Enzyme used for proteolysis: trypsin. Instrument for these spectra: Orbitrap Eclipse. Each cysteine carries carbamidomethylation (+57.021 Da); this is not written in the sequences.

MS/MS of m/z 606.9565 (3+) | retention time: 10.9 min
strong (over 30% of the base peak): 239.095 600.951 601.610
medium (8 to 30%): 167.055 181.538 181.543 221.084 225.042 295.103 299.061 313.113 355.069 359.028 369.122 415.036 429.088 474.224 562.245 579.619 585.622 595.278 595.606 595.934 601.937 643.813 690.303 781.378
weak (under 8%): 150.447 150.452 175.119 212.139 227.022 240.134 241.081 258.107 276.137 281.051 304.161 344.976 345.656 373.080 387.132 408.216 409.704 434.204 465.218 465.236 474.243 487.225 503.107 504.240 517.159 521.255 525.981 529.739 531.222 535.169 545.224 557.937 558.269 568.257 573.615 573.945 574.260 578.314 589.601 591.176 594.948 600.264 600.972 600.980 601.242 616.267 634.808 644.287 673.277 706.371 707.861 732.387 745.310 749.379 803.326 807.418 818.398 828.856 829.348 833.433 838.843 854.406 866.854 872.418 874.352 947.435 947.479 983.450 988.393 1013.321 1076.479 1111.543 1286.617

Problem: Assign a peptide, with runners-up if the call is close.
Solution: EQM(ox)KPLEEKQEEER (high)

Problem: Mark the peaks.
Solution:
y1	175.119
b2-17	241.081
b2	258.107
y2	304.161
y5^2	345.656
b3-18	387.132
y6^2	409.704
y7-18^2	465.218
y7^2	474.224
y12^3	521.255
y8-18^2	529.739
y4-17	545.224
y4	562.245
prec-64^3	585.622
prec-18^3	600.951
y10-18^2	634.808
y10^2	643.813
y5-17	673.277
y5	690.303
y11^2	707.861
y12-64^2	749.379
y12^2	781.378
y6	818.398
b7-18	854.406
b7	872.418
y7	947.435
b8-18	983.450
y8	1076.479
b9-18	1111.543
y10	1286.617